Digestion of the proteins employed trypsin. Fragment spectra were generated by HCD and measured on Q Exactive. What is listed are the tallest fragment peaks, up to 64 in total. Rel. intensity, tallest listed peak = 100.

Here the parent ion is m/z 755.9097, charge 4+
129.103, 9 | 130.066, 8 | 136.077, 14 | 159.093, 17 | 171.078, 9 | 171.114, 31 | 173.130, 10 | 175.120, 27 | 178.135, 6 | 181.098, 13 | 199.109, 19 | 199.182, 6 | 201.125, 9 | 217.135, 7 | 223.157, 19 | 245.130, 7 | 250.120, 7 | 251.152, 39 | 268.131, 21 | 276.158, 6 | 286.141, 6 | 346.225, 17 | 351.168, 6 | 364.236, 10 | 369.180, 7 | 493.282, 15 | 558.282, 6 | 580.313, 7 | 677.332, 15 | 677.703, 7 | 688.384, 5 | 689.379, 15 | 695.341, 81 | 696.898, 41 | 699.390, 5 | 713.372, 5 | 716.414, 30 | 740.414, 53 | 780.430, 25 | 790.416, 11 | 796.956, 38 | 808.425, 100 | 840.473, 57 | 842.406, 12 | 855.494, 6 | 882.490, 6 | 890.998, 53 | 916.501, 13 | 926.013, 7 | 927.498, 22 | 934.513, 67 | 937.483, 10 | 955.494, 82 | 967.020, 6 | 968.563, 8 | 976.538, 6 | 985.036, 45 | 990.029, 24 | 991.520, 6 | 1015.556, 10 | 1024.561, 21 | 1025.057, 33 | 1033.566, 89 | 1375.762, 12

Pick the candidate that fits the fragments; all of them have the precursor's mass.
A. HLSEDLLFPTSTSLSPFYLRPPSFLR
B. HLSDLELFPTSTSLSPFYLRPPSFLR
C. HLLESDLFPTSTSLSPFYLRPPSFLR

Candidate C: HLLESDLFPTSTSLSPFYLRPPSFLR. For the b and y ions, the match counts are 15 for A, 15 for B and 18 for C.

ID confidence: 0.99
Ion assignments: 136.077 [immonium Y], 171.114 [internal PT-CO], 173.130 [internal SL-CO], 175.120 [y1], 181.098 [internal PT-H2O], 199.109 [internal PT], 201.125 [internal SL], 217.135 [internal FP-CO], 223.157 [a2], 245.130 [internal FP], 251.152 [b2], 268.131 [internal PTS-H2O], 286.141 [internal PTS], 346.225 [b3-H2O], 364.236 [b3], 493.282 [b4], 580.313 [b5], 677.332 [b6-H2O], 688.384 [y11-NH3++], 689.379 [y18+++], 695.341 [b6], 696.898 [y11++], 699.390 [y6-NH3], 716.414 [y6], 740.414 [y12++], 780.430 [a7], 790.416 [b7-H2O], 796.956 [y13++], 808.425 [b7], 840.473 [y14++], 855.494 [y7-NH3], 882.490 [y15-NH3++], 890.998 [y15++], 927.498 [a8], 934.513 [y16++], 937.483 [b8-H2O], 955.494 [b8], 985.036 [y17++], 1024.561 [y18-H2O++], 1025.057 [y18-NH3++], 1033.566 [y18++], 1375.762 [y11-NH3]